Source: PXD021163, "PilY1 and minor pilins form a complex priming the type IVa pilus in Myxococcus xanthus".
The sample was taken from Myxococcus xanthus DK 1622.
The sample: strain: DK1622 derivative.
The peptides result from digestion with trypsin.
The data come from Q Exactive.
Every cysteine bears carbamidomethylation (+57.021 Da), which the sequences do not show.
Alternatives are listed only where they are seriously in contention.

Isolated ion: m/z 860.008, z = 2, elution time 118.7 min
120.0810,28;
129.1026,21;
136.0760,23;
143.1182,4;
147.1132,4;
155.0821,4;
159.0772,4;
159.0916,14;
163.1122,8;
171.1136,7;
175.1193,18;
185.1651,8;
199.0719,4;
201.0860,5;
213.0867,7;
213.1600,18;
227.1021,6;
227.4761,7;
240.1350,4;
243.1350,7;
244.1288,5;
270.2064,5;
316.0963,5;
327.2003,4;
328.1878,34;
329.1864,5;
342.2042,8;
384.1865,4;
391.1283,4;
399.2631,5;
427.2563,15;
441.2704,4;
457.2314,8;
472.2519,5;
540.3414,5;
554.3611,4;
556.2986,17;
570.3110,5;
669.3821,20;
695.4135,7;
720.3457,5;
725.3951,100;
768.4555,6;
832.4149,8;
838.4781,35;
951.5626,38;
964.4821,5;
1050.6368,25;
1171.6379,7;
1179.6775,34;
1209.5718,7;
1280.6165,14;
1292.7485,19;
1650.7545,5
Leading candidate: LVDVLEVLLPGVAPER (prob. 99%)
Monoisotopic mass: 1717.9978 Da
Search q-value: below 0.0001
Protein's organism: Myxococcus xanthus
Precursor neutral mass: 1718.001 Da
Stretches of unproven order: L1-V2, P10-V12, A13-E15
Marked peaks:
120.0810,28 <unknown>;
129.1026,21 <unknown>;
136.0760,23 <unknown>;
143.1182,4 <internal-VA-28>;
147.1132,4 <unknown>;
155.0821,4 <internal-PG>;
159.0772,4 <unknown>;
159.0916,14 <unknown>;
163.1122,8 <unknown>;
171.1136,7 <internal-VA>;
175.1193,18 <y1>;
185.1651,8 <a2>;
199.0719,4 <unknown>;
201.0860,5 <unknown>;
213.0867,7 <unknown>;
213.1600,18 <b2>;
227.1021,6 <internal-PE>;
227.4761,7 <unknown>;
240.1350,4 <unknown>;
243.1350,7 <internal-LE>;
244.1288,5 <unknown>;
270.2064,5 <unknown>;
316.0963,5 <unknown>;
327.2003,4 <unknown>;
328.1878,34 <b3>;
329.1864,5 <unknown>;
342.2042,8 <internal-VLE>;
384.1865,4 <y3-17>;
391.1283,4 <unknown>;
399.2631,5 <a4>;
427.2563,15 <b4>;
441.2704,4 <internal-VLEV>;
457.2314,8 <internal-DVLE>;
472.2519,5 <y4>;
540.3414,5 <b5>;
554.3611,4 <unknown>;
556.2986,17 <unknown>;
570.3110,5 <unknown>;
669.3821,20 <b6>;
695.4135,7 <unknown>;
720.3457,5 <unknown>;
725.3951,100 <y7>;
768.4555,6 <b7>;
832.4149,8 <unknown>;
838.4781,35 <y8>;
951.5626,38 <y9>;
964.4821,5 <unknown>;
1050.6368,25 <y10>;
1171.6379,7 <unknown>;
1179.6775,34 <y11>;
1209.5718,7 <unknown>;
1280.6165,14 <unknown>;
1292.7485,19 <y12>;
1650.7545,5 <unknown>